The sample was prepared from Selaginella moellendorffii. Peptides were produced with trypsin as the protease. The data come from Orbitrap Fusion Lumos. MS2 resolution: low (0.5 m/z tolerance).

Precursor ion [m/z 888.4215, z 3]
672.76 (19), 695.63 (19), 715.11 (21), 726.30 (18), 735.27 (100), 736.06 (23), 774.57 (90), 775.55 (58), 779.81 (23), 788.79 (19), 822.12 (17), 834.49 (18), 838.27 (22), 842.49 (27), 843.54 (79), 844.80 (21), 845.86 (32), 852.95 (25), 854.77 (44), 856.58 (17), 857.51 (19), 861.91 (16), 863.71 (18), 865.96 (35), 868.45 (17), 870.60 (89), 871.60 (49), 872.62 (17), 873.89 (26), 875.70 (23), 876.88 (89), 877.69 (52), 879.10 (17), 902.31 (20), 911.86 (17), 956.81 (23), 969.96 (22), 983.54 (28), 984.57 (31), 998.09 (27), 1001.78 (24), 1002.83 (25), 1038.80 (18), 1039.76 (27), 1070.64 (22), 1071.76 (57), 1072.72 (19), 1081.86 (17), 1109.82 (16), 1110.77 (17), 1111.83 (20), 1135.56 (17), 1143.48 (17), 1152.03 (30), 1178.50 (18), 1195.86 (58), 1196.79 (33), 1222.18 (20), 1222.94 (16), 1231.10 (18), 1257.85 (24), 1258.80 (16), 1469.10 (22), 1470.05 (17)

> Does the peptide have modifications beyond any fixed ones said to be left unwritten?
The answer is no.

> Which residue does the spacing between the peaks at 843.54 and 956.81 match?
With a residue mass of 113.08, leucine or isoleucine (L/I) matches the gap of 113.27.

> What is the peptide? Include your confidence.
TAVHIFGGSPNNPNGEDLGNFYSAGK
Est. probability: 0.99

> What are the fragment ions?
735.27: y14 2+ | 843.54: y8 | 854.77: b17 2+ | 870.60: b9 | 871.60: b9 isotope | 902.31: b18-H2O 2+ | 956.81: y9 | 998.09: y20 2+ | 1071.76: y10 | 1072.72: y10 isotope | 1081.86: b11 | 1152.03: b22 2+ | 1195.86: b12 | 1257.85: y12 | 1258.80: y12 isotope

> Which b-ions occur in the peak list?
b9, b11, b12, b17 and b22.